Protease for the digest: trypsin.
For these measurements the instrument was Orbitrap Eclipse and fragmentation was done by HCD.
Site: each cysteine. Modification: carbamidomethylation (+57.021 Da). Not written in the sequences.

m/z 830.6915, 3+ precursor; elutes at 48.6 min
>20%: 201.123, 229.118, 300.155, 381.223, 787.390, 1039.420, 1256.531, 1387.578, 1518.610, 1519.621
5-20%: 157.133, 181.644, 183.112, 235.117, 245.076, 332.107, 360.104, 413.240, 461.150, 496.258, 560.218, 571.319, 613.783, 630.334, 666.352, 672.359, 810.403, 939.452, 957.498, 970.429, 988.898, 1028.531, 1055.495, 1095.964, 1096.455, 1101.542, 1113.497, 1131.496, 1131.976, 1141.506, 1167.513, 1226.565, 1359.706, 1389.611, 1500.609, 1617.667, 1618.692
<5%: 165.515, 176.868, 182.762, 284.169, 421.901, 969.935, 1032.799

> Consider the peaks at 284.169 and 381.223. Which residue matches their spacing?
Observed 97.054, residue mass 97.053, matched to proline (P).

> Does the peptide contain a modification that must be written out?
The answer is no.

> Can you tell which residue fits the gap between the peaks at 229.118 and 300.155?
With a residue mass of 71.037, alanine (A) matches the gap of 71.037.

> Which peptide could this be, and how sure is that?
DIAITDDEVMMDSDEGSGLDPHK - almost certain, 99%

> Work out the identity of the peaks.
284.169,y2
381.223,y3
496.258,y4
666.352,y6
810.403,y8
939.452,y9
1141.506,y11
1256.531,y12
1387.578,y13
1518.610,y14
1617.667,y15
988.898,y18++
1039.420,y19++
1095.964,y20++
1131.496,y21++
229.118,b2
300.155,b3
413.240,b4
1500.609,y14-H2O
201.123,a2
235.117,internal-PH
245.076,internal-DE
332.107,internal-TDD
360.104,internal-DDE
461.150,internal-TDDE
1519.621,y14 isotope

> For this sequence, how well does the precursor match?
Error -1.9 ppm vs. calculated m/z 830.6931.

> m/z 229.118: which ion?
The identity of the m/z 229.118 peak is b2: the first 2 residues (DI), charge 1+.